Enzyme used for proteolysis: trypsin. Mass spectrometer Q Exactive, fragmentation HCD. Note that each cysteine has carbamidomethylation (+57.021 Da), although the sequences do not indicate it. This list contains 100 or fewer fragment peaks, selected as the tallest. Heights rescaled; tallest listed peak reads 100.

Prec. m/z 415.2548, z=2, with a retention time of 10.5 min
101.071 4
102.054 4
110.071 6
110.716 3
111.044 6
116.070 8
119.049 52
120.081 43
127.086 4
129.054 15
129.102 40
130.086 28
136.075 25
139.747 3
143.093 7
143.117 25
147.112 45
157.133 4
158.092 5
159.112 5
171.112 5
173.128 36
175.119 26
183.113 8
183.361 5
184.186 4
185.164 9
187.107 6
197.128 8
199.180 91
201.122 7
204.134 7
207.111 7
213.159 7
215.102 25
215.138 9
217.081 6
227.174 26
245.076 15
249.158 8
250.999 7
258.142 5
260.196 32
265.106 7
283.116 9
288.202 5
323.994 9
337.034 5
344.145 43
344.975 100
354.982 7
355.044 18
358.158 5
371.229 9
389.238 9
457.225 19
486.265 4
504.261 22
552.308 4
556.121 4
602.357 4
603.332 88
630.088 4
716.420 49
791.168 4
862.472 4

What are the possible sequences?
ILVDEIK
Conf.: confident

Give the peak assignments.
102.05 immonium E, 129.10 y1-H2O, 130.09 y1-NH3, 147.11 y1, 199.18 a2, 227.17 b2, 260.20 y2, 344.15 int VDE, 358.16 int DEI, 371.23 y3-H2O, 389.24 y3, 457.23 int LVDE, 504.26 y4, 603.33 y5, 716.42 y6

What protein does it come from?
Pleckstrin domain-containing protein (DDB_G0272486, Q86KG9, Dictyostelium discoideum), residues 438 to 444.